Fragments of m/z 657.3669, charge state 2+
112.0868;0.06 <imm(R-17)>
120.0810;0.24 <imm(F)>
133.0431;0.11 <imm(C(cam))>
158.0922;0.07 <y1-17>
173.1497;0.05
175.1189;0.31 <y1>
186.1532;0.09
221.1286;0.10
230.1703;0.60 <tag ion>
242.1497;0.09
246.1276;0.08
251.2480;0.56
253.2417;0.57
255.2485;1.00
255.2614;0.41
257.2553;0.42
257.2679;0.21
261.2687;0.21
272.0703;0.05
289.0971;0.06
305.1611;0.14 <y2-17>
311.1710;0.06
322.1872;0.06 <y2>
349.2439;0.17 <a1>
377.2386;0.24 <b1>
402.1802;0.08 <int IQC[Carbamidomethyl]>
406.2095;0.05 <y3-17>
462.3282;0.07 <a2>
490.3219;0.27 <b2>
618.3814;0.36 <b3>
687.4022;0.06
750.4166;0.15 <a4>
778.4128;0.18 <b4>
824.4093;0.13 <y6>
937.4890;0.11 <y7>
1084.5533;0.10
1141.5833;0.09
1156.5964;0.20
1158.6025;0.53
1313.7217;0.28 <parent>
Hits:
  [TMT6plex]-FIQC[Carbamidomethyl]LTFR, probability 99%
Modified residues: a TMT 6/10/11-plex tag on the N-terminus and carbamidomethylation on C4 | Precursor mass error: +2.1 ppm | Matched intensity: 43% | Bond coverage: 6 of 7 | Neutral mass: 1312.719 Da | Residues whose order the peaks leave open: L5-T6

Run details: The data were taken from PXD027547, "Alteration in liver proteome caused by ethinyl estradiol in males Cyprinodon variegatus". organism=Cyprinodon variegatus. Conditions of this sample: run type: fraction series; material: liver; sex: male; TMT mix: 5 ethinyl estradiol 100 ng/L pools and 5 solvent control (DMSO) pools; time: 7 days exposure. The sample was digested using trypsin. The measurements were made on LTQ Orbitrap Elite.